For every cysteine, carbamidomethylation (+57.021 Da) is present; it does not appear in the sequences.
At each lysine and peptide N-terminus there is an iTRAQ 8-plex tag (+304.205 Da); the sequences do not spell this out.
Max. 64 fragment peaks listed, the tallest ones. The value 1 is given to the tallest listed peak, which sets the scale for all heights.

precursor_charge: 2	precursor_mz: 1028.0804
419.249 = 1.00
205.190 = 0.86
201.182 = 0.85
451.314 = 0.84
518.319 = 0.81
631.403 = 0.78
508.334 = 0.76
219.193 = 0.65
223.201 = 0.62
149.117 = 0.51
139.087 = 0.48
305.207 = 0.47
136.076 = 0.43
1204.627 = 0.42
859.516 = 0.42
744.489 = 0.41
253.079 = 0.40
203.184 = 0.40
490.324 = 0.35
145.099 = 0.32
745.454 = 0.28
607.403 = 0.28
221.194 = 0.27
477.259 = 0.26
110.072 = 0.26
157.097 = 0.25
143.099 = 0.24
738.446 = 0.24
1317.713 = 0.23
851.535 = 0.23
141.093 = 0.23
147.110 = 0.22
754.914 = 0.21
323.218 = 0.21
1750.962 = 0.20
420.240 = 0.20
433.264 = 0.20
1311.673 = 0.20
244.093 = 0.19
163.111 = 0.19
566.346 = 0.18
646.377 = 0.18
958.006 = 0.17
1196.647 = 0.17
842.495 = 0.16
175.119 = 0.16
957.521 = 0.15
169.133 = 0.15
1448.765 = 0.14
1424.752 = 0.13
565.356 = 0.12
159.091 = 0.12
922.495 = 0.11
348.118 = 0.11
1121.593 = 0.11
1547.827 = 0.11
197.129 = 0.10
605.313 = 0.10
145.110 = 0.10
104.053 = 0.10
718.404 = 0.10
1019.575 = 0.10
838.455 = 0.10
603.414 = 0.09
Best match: NVLIDTEDIMVGK
How sure: 99%
Modified residues: only the fixed ones
Formula: C76[13C]14H155N21[15N]2O28S
Theoretical neutral mass: 2054.1543 Da
Mass error: -3.9 ppm
Intensity explained: 42%
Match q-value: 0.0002
Source protein: VCBS repeat-containing protein (C7M84_000906, A0A423TV85)
Position in protein: 399-411
Organism: Penaeus vannamei
Order taken from the database: T6-D8
Peak assignments: {"y(1)": 451.314, "y(2)": 508.334, "y(3)": 607.403, "y(4)": 738.446, "y(5)": 851.535, "y(8)": 1196.647, "y(9)": 1311.673, "y(10)": 1424.752, "b(1)": 419.249, "b(2)": 518.319, "b(3)": 631.403, "b(4)": 744.489, "b(5)": 859.516, "b(8)": 1204.627, "b(9)": 1317.713, "b(10)": 1448.765, "b(11)": 1547.827, "b(5)-NH3": 842.495, "a(2)": 490.324, "a(3)": 603.414, "precursor-NH3^2": 1019.575, "internal VG": 157.097, "immonium M": 104.053}

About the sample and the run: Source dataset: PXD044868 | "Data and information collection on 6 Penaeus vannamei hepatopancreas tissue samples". The sample was prepared from Penaeus vannamei. Sample conditions: material: hepatopancreas; treatment: white spot syndrome virus infection; time: 12 h post infection. The digest was prepared with trypsin. Analysis was carried out on Q Exactive HF.